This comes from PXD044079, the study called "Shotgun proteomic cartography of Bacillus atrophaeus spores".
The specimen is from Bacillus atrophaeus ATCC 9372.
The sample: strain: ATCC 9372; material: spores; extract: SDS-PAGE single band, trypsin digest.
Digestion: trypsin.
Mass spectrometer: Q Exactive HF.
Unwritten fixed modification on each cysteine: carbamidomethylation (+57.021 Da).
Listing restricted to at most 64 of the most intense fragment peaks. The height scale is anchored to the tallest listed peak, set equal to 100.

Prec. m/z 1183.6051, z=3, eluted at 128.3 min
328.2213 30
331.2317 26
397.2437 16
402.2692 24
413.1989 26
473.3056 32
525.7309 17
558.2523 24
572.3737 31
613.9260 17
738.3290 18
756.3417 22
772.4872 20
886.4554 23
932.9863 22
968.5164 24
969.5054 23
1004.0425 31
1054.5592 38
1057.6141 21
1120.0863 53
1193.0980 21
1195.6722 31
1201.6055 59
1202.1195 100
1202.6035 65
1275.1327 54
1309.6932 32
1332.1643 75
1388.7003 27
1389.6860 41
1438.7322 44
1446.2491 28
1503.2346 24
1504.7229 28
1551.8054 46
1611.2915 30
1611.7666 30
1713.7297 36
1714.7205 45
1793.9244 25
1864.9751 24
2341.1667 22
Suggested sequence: TIISEN[+0.9840]NLNFYMTAAAELLEDHDAVTVVAAAIK
ID confidence: 60%
Alternatives: TIISENN[+0.9840]LNFYMTAAAELLEDHDAVTVVAAAIK (35%)
Source protein: DEAD-box ATP-dependent RNA helicase CshA (cshA, A0ABM5M4I0); Taxon: Bacillus atrophaeus; Neutral mass: 3547.793 Da
Matched peaks under the best match: b3 (328.2213), y3 (331.2317), b4-H2O (397.2437), y4 (402.2692), y5 (473.3056), y6 (572.3737), b7-NH3 (756.3417), y8 (772.4872), b8 (886.4554), y18++ (932.9863), y19++ (968.5164), y20++ (1004.0425), y21++ (1054.5592), y11 (1057.6141), y22++ (1120.0863), y23-NH3++ (1193.0980), y23++ (1201.6055), y24++ (1275.1327), y13 (1309.6932), y25++ (1332.1643), y26++ (1388.7003), y14 (1438.7322), y28++ (1503.2346), y15 (1551.8054), y30++ (1611.2915), y17 (1793.9244), y18 (1864.9751)